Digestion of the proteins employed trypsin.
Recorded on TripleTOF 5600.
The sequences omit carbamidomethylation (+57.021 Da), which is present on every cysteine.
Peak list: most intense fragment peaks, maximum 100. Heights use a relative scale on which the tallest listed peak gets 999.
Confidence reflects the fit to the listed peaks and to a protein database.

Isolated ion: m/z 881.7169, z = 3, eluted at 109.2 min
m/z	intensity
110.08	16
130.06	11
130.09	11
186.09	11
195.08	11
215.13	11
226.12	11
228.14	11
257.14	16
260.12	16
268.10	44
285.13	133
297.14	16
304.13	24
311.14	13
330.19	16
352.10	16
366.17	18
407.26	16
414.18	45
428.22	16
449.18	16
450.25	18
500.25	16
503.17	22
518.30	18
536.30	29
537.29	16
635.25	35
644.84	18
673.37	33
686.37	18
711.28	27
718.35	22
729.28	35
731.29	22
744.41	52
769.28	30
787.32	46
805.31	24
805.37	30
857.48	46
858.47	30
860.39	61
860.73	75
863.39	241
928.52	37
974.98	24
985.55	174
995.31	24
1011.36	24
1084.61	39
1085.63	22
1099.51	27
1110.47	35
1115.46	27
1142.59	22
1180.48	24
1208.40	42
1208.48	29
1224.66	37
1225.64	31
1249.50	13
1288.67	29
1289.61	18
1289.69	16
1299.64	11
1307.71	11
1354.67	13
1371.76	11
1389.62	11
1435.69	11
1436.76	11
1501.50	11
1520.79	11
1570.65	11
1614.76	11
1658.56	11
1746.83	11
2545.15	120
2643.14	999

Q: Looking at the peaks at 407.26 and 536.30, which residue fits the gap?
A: The match is glutamate (E): gap 129.04, residue mass 129.04.

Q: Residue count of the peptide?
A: 25 residues in total.

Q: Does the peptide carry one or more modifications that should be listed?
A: Yes. What should be reported: phosphorylation on S6, oxidation on M13 and oxidation on M15.

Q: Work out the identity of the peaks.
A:
m/z 407.26: y3 +FLK
m/z 536.30: y4 +E
m/z 673.37: y5 +H
m/z 744.41: y6 +A
m/z 857.48: y7 +L
m/z 928.52: y8 +A
m/z 985.55: y9 +G
m/z 1084.61: y10 +V
m/z 1288.67: y12 +GM[Oxidation]
m/z 644.84: y12²⁺
m/z 1435.69: y13 +M[Oxidation]
m/z 718.35: y13²⁺
m/z 974.98: y19²⁺
m/z 285.13: b2 +FH
m/z 414.18: b3 +E
m/z 995.31: b9
m/z 518.30: y4-H2O
m/z 1224.66: y12-CH4SO
m/z 769.28: b8-H3PO4
m/z 449.18: b9-H3PO4²⁺
m/z 1110.47: b12-H3PO4
m/z 731.29: b15-H3PO4²⁺
m/z 257.14: a2

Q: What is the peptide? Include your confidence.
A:
1) FHEGGS[Phospho]GDQGGVM[Oxidation]GM[Oxidation]VGALAHEFLK - confident, 99%